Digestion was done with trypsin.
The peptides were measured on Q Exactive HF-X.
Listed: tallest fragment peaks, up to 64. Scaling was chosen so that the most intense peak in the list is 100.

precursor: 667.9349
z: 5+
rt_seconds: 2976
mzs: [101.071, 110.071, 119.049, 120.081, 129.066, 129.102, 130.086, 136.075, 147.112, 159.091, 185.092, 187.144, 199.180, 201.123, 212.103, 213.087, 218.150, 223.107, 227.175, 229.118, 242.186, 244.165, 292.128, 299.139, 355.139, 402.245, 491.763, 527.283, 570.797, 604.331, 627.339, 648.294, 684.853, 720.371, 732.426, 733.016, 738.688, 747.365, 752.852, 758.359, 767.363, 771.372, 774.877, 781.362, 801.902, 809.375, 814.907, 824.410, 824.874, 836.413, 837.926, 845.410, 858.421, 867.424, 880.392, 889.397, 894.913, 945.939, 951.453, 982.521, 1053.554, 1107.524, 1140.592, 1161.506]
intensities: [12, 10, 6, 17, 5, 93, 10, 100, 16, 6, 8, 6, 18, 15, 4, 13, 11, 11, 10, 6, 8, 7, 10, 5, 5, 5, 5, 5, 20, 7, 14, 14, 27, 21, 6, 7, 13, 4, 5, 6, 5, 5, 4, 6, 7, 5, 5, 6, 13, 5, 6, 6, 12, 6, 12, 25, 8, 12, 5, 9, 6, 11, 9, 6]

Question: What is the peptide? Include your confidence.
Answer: GAYQNDEIKHIYTLSYADLSASYKADTVAK
Confidence in the match: 99%

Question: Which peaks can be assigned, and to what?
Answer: 136.08 [immonium Y]; 129.10 [y(1)-H2O]; 684.85 [y(13)^2+]; 720.37 [y(14)^2+]; 570.80 [y(11)^2+]; 147.11 [y(1)]; 201.12 [y(2)-NH3]; 627.34 [y(12)^2+]; 101.07 [a(2)]; 858.42 [b(15)-H2O^2+]; 218.15 [y(2)]; 110.07 [immonium H]; 130.09 [y(1)-NH3]; 292.13 [b(3)]; 982.52 [y(9)]; 1140.59 [y(11)]; 242.19 [IK internal]; 604.33 [y(6)]; 801.90 [y(15)^2+]; 867.42 [b(15)^2+]; 845.41 [y(16)^2+]; 758.36 [b(13)-H2O^2+]; 1053.55 [y(10)]; 732.43 [y(7)]; 229.12 [DL internal]; 527.28 [y(10)^2+]; 814.91 [b(14)-H2O^2+]; 836.41 [y(16)-H2O^2+]; 129.07 [b(2)]; 767.36 [b(13)^2+]; 491.76 [y(9)^2+]

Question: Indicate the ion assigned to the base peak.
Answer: The peak at m/z 136.075 is the ion immonium Y, which here means the immonium ion of tyrosine.

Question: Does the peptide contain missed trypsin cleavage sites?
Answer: The missed-cleavage count is 2, with no cut after K9 and K24.

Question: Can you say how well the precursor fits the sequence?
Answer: Error +0.7 ppm vs. calculated m/z 667.9344.

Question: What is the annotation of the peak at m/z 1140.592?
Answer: The ion observed at m/z 1140.592 is y(11). It represents the last 11 residues (SASYKADTVAK), charge 1+.